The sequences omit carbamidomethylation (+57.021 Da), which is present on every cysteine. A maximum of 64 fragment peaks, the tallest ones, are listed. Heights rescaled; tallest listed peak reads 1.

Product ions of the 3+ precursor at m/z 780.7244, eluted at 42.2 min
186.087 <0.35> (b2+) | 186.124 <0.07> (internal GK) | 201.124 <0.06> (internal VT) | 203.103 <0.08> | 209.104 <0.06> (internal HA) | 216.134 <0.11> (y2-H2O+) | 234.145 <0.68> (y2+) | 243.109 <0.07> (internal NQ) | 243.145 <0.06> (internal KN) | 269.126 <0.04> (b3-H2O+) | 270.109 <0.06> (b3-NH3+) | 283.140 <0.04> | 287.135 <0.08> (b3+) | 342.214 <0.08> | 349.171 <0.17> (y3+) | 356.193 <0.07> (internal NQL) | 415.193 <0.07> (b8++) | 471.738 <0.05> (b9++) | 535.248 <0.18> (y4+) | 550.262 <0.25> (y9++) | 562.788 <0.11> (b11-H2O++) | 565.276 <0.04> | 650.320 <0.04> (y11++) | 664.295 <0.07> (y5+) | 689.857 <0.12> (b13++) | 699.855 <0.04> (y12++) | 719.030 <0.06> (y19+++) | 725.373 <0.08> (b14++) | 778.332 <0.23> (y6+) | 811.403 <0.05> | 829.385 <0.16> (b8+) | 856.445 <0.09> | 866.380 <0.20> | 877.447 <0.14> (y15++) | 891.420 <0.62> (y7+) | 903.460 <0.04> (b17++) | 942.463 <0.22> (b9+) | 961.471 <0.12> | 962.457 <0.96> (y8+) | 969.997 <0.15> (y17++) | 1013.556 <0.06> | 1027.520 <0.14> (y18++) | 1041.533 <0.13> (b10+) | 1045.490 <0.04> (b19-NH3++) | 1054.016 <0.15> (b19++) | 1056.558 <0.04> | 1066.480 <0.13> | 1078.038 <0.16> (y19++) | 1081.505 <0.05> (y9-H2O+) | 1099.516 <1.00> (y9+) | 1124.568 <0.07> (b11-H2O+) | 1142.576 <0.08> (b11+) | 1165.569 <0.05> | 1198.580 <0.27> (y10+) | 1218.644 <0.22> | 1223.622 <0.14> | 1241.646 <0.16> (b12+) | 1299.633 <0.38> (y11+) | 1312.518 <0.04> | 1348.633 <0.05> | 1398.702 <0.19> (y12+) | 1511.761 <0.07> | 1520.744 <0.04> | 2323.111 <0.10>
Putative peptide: NATDGKNQLVTVHALNEWDSK
Probability correct: 0.99
Close rivals: n/a
Calculated mass: 2339.1506 Da | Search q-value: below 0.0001 | Source protein: Eukaryotic translation initiation factor 3 subunit D (SMACR_00329, A0A8S9A703) | Taxon: Sordaria macrospora | Precursor neutral mass: 2339.151 Da

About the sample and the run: Organism(s): Sordaria macrospora. The sample: strain: R19027 (wild type); genotype: wild type; genome: PRJNA391581; material: mycelium; time: 7 days; medium: BMM liquid medium; method: trypsin digestion, pH 8. Proteins were proteolysed with trypsin.